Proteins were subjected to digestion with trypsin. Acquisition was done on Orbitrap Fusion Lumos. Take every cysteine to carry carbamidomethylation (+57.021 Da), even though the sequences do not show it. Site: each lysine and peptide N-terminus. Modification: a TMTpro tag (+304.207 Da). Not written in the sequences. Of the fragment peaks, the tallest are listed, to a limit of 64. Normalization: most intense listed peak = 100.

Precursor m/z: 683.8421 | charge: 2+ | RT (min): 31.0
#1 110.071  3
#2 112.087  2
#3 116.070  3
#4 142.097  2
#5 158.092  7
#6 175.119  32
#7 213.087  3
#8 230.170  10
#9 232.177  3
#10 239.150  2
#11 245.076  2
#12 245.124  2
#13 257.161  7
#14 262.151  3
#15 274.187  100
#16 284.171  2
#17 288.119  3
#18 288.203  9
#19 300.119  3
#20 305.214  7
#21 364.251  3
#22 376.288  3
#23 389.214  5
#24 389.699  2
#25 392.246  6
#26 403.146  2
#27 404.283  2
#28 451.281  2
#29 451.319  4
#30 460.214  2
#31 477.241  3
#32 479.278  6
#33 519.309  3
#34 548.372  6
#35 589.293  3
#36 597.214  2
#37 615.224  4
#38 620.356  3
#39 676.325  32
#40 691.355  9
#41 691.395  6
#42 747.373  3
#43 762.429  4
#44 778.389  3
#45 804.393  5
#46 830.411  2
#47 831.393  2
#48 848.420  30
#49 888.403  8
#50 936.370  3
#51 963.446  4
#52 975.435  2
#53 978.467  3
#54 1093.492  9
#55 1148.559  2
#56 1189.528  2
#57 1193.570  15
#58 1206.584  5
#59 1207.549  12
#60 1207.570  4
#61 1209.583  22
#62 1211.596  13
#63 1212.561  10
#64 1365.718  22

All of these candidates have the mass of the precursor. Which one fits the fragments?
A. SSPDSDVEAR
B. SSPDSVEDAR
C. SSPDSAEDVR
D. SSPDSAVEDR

Option C: SSPDSAEDVR.

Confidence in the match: very high, 99%
Marked peaks:
imm R-NH3	112.087
y1-NH3	158.092
y1	175.119
PD internal	213.087
ED internal	245.076
y2-NH3	257.161
y2	274.187
SAE internal	288.119
SPD internal	300.119
tag ion	305.214
a1	364.251
y3	389.214
b1	392.246
DSAE internal	403.146
a2	451.281
b2	479.278
y5	589.293
PDSAED internal	615.224
y6	676.325
b4	691.355
b5	778.389
y8	888.403
y9	975.435
b7	978.467
b8	1093.492